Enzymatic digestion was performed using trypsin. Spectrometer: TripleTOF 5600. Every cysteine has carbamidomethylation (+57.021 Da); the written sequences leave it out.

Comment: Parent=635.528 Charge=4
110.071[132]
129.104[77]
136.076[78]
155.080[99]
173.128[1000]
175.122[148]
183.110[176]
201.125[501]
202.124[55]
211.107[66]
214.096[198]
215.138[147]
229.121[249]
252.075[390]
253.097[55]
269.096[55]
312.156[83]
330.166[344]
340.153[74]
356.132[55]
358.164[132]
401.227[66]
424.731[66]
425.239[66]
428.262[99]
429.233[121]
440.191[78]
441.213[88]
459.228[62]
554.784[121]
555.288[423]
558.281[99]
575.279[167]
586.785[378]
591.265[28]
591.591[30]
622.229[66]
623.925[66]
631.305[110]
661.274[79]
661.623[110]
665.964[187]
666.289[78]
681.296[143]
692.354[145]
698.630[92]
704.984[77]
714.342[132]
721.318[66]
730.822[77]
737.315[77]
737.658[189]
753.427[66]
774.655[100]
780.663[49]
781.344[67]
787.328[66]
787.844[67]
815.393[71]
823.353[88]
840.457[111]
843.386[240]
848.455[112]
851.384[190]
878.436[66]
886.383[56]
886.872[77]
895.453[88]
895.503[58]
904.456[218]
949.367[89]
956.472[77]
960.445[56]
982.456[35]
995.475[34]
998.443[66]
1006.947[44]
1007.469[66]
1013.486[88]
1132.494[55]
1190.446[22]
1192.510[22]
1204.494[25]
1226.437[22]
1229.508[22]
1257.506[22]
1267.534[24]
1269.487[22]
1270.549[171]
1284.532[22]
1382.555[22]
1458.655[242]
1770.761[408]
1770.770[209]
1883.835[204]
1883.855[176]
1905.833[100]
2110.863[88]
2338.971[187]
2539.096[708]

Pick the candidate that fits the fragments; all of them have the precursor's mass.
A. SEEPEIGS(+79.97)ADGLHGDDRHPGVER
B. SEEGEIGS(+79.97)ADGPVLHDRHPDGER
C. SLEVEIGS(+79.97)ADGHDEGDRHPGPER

Answer: C
In terms of matched b and y ions, the counts are 1 for A, 1 for B and 16 for C.

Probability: 99%
Fragment assignments: immonium H 110.071; a2 173.128; y1 175.122; b2-H2O 183.110; b2 201.125; int. EV-H2O 211.107; int. EV 229.121; b3-H2O 312.156; b3 330.166; int. EVE-H2O 340.153; int. EVE 358.164; y7++ 424.731; b4 429.233; y4-NH3 441.213; y5 555.288; b5 558.281; y10++ 575.279; y18+++ 661.274; y6 692.354; y13-NH3++ 721.318; y20+++ 737.315; y14++ 787.328; y7 848.455; y19-H3PO4++ 1006.947; y10-NH3 1132.494; b12-H2O 1257.506; y13 1458.655; y17-H3PO4 1770.761; y18-H3PO4 1883.835; y19 2110.863; y21 2338.971; precursor 2539.096